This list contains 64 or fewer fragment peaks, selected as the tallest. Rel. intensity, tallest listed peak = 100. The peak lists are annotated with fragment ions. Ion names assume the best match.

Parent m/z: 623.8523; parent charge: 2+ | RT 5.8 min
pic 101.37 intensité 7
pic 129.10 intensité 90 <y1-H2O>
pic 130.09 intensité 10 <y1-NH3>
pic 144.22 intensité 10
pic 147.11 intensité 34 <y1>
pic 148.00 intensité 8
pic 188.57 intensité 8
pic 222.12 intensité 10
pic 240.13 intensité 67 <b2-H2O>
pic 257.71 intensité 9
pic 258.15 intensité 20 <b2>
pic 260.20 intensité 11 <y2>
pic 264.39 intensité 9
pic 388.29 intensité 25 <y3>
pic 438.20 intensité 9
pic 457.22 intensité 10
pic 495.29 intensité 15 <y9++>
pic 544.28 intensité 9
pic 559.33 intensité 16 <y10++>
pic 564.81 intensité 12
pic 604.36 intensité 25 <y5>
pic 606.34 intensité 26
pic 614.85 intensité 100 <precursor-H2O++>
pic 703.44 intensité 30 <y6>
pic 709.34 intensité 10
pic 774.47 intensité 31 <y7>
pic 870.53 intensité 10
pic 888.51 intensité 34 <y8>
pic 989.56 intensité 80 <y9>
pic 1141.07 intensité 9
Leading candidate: EKTNAVTDKLK (prob. 0.99)
Mods: none; Calculated monoisotopic mass: 1245.6929 Da; Matched intensity: 79%; Bond coverage: 9 of 10; From protein: YtxH domain-containing protein (CPZ25_000155, A0A4P9C3B5); Residues: 104-114; Organism: Eubacterium maltosivorans; Observed mass: 1245.690 Da

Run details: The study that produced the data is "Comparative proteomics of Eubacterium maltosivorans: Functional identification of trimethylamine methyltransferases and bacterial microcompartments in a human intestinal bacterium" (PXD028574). The sample was obtained from Eubacterium maltosivorans. The sample: material: cells; medium: basal medium with 2.5 g/L peptone and 2.5 g/L yeast extract; treatment: carnitine; dose: 20 mM; time: late exponential phase. Digestion was done with trypsin. Instrument used: Orbitrap Exploris 480. Fragmentation used: HCD.